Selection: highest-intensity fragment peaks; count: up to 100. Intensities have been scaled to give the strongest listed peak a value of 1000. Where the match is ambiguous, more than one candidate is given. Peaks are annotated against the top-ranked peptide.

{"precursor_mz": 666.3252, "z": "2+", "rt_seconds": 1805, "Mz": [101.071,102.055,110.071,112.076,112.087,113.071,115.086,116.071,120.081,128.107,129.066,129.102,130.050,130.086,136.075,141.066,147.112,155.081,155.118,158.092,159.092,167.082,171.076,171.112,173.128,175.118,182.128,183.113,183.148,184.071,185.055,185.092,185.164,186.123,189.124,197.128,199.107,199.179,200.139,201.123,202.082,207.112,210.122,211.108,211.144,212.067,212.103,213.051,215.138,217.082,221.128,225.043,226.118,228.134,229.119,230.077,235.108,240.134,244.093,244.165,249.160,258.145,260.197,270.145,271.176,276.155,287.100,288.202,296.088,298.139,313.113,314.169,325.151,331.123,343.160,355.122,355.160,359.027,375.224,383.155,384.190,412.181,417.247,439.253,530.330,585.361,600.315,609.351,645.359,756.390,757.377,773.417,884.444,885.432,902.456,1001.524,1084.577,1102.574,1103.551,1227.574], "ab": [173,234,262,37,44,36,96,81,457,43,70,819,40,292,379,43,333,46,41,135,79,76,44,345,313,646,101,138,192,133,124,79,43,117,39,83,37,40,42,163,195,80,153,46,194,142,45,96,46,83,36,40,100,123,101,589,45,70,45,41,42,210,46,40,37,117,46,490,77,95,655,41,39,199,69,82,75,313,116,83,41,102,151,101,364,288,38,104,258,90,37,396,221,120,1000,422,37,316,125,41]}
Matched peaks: 175.118 -> y1; 288.202 -> y2; 417.247 -> y3; 530.330 -> y4; 645.359 -> y5; 773.417 -> y6; 902.456 -> y7; 1001.524 -> y8; 1102.574 -> y9; 230.077 -> b2; 331.123 -> b3; 158.092 -> y1-NH3; 271.176 -> y2-NH3; 756.390 -> y6-NH3; 884.444 -> y7-H2O; 885.432 -> y7-NH3; 212.067 -> b2-H2O; 213.051 -> b2-NH3; 313.113 -> b3-H2O; 412.181 -> b4-H2O; 202.082 -> a2; 173.128 -> int(TV-CO); 183.113 -> int(TV-H2O); 201.123 -> int(TV); 211.108 -> int(VE-H2O); 217.082 -> int(DT); 229.119 -> int(VE); 244.093 -> int(QD); 101.071 -> imm(Q); 102.055 -> imm(E); 112.087 -> imm(R-NH3)
Match: NDTVEQDLELR
Estimated confidence: 0.99
Lower-ranked matches: none close
Mods: none
Monoisotopic mass: 1330.6365 Da
Precursor mass error: -0.5 ppm
Source protein: Protein ZDS1 (ZDS1, P50111)
Residues: 467-477
Neutral mass: 1330.636 Da
Residues the ladder does not order: N1-D2

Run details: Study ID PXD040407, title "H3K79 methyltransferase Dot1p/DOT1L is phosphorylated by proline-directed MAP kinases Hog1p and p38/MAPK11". Sample from Saccharomyces cerevisiae. Peptides analysed by nano-LC-MS/MS with HCD on an Orbitrap (Q Exactive). Recorded for this sample: material: purified Dot1p protein (gel band). For digestion, trypsin was used. Instrument: Q Exactive HF.